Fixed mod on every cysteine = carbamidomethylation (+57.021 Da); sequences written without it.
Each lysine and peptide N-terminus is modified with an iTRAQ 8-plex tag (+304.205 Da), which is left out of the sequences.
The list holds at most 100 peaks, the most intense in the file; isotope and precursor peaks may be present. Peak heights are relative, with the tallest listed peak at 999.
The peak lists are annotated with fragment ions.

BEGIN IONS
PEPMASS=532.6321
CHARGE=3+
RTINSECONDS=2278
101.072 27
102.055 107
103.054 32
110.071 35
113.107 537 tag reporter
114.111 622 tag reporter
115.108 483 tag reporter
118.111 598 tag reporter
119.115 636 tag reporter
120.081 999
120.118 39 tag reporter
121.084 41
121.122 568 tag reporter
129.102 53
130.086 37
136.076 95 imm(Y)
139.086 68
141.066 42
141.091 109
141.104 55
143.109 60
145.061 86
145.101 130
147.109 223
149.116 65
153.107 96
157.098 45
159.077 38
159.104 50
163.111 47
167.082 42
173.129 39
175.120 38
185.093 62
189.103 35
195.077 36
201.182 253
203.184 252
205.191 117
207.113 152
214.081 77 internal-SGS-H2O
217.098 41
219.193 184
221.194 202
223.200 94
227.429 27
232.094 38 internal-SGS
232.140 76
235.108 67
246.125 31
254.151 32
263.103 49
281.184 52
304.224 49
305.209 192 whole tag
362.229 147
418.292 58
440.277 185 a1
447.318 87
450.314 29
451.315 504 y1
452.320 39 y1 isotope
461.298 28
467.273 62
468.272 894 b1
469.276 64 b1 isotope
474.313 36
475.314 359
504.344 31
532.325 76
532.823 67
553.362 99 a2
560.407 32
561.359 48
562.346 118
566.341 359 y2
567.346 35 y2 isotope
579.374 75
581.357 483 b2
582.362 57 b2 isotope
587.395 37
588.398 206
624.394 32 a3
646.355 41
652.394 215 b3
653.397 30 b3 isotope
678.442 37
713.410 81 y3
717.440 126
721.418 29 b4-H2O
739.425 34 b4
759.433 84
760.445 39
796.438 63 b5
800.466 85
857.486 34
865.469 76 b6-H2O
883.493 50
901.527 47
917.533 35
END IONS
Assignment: YLASGSFDK - secure, 99%
Modified residues: only the fixed ones
Theoretical neutral mass: 1594.8816 Da
Intensity explained: 53%
Bond coverage: 8 of 8
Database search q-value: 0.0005

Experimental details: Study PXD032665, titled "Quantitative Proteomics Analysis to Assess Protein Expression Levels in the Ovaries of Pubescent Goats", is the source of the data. Origin (species): Capra hircus. Recorded for this sample: strain: Anhui white goat; material: ovary; itraq mix: prepubertal and pubertal ovaries. Digestion of the proteins employed trypsin. Recorded on Q Exactive HF.